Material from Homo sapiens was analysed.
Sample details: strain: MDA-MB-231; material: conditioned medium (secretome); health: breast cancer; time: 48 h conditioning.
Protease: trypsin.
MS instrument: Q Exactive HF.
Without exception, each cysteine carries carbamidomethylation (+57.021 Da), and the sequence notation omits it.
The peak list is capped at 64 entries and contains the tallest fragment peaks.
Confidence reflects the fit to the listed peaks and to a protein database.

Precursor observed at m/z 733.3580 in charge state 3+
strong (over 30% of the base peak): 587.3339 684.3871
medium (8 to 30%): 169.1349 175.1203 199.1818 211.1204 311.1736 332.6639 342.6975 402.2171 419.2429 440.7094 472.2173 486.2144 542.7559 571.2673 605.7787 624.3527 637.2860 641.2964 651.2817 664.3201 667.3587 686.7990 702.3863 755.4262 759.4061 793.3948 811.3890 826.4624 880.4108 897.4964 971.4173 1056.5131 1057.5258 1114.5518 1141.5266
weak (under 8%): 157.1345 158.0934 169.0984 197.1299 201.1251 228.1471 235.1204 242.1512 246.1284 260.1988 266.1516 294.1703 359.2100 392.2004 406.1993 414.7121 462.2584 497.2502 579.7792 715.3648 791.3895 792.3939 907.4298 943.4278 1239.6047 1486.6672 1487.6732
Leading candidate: ARPHSDFCLGCAAAPPAPFR
How sure: 0.99
Modifications: only the fixed ones | Share of listed intensity explained: 67% | Bond coverage: 14 of 19 | Measured neutral mass: 2197.052 Da | Residues the ladder does not order: A1-R2, P3-H4, S5-D6, P16-A17, P18-F19
Fragment ions: 684.3871 (y6), 587.3339 (y5), 486.2144 (b8 2+), 826.4624 (y8), 755.4262 (y7), 664.3201 (b6), 342.6975 (y6 2+), 175.1203 (y1), 1141.5266 (b10), 897.4964 (y9), 571.2673 (b10 2+), 211.1204 (b2-NH3), 811.3890 (b7), 419.2429 (y3), 971.4173 (b8), 1114.5518 (y11), 667.3587 (y6-NH3), 542.7559 (b9 2+), 1057.5258 (y10), 402.2171 (y3-NH3), 332.6639 (b6 2+), 651.2817 (b11 2+), 311.1736 (internal-AAAP), 686.7990 (b12 2+), 266.1516 (internal-APP), 158.0934 (y1-NH3), 169.0984 (internal-AP), 462.2584 (b4), 406.1993 (b7 2+), 228.1471 (b2), 294.1703 (y5 2+), 235.1204 (internal-PH), 943.4278 (a8)